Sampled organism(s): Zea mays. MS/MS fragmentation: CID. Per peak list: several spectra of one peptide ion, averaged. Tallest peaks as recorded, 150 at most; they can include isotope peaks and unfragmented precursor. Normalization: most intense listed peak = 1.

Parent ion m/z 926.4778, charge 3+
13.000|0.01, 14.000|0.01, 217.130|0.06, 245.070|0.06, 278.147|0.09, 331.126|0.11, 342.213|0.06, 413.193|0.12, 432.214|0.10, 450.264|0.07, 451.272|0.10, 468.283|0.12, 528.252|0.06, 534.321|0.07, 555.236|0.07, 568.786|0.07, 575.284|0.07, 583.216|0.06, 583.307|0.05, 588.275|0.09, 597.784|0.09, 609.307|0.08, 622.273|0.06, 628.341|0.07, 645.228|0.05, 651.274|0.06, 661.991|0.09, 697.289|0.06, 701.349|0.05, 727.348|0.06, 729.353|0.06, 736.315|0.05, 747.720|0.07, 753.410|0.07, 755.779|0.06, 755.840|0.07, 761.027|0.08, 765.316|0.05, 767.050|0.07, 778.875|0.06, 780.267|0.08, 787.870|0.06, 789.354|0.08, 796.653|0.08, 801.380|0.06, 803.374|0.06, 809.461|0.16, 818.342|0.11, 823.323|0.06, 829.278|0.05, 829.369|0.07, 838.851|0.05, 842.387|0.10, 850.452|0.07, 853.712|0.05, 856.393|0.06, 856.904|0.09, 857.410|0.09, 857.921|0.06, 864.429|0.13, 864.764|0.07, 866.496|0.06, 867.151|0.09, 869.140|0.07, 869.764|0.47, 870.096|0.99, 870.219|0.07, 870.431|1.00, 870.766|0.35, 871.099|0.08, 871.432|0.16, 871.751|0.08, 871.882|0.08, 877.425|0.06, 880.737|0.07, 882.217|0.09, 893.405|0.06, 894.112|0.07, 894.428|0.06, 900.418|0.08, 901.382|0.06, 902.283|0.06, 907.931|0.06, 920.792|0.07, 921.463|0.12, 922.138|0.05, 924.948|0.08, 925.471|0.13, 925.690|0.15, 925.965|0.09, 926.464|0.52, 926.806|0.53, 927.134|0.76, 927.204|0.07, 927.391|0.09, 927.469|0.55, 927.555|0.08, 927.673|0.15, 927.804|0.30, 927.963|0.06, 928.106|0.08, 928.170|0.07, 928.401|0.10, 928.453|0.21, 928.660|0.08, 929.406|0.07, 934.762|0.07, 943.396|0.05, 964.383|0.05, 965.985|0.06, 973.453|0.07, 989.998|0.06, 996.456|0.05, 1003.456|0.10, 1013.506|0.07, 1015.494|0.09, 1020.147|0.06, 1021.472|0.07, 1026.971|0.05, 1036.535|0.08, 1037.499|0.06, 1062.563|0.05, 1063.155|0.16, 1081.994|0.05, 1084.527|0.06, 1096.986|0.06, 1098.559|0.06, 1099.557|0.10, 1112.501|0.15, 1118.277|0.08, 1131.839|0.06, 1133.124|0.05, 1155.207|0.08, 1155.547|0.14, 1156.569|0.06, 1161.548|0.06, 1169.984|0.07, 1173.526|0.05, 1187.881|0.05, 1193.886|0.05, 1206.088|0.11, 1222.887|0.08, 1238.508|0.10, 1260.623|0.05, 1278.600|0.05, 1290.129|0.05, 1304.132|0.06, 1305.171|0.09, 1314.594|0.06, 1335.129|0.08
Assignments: 278.147 [y2] | 609.307 [y5] | 850.452 [y8] | 787.870 [y14 2+] | 856.393 [y15 2+] | 1062.563 [y19 2+] | 1304.132 [y24 2+] | 869.764 [y24 3+] | 468.283 [b5] | 583.307 [b6] | 753.410 [b8] | 866.496 [b9] | 907.931 [b17 2+] | 778.875 [y14-H2O 2+] | 450.264 [b5-H2O] | 1206.088 [b23-H2O 2+] | 920.792 [prec-NH3 3+] | 926.464 [prec 3+] | 856.904 [y15 2+ iso1] | 857.410 [y15 2+ iso2] | 857.921 [y15 2+ iso3] | 870.096 [y24 3+ iso1] | 870.431 [y24 3+ iso2] | 870.766 [y24 3+ iso3] | 926.806 [prec 3+ iso1] | 927.134 [prec 3+ iso2] | 927.469 [prec 3+ iso3]
Peptide: VAPTVDAVLLSHPDMMHLGALPYAMK
Match confidence: highly likely
Alternatives: none
Modifications: none | Elemental formula: C125H201N31O34S3 | Intensity explained: 40% | Bonds covered: 12 of 25 | Residues the ladder does not order: V1-A2, P3-V5, L10-S11, P13-H17, G19-L21, P22-A24, M25-K26